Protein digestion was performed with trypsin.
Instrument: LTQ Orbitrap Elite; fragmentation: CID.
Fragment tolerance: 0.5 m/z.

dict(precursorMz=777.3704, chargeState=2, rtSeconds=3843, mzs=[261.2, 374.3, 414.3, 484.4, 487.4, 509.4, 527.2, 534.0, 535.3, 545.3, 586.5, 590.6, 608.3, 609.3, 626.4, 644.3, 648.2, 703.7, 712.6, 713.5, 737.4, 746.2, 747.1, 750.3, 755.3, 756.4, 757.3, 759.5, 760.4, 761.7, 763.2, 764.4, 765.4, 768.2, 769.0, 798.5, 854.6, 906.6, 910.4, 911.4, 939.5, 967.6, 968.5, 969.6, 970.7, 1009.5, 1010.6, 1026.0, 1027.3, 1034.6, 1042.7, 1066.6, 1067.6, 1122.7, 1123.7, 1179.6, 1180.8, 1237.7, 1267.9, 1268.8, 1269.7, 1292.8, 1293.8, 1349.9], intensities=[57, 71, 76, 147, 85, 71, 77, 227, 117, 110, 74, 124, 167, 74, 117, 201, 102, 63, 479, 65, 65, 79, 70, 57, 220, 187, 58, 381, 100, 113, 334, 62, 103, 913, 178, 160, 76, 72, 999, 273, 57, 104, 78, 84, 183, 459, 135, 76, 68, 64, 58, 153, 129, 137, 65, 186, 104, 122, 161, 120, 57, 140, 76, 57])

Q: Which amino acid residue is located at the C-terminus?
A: Lysine, K.

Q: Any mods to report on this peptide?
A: No, there is none to report.

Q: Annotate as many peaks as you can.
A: [(414.3, "b5-H2O"), (527.2, "b6-H2O"), (535.3, "y5"), (545.3, "b6"), (626.4, "b7-H2O"), (644.3, "b7"), (648.2, "y6"), (746.2, "y7-NH3"), (763.2, "y7"), (764.4, "y7 13C"), (768.2, "precursor-H2O++"), (906.6, "b9"), (910.4, "y8"), (911.4, "y8 13C"), (1009.5, "y9"), (1010.6, "y9 13C"), (1122.7, "y10"), (1123.7, "y10 13C"), (1237.7, "y11"), (1292.8, "b13"), (1293.8, "b13 13C")]

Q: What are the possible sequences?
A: STGADLVFDIDGTDK
Match probability: 0.99

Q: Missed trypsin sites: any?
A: No, none.

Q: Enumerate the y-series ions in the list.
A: y5, y6, y7, y8, y9, y10 and y11.

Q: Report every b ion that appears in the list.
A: b6, b7, b9 and b13.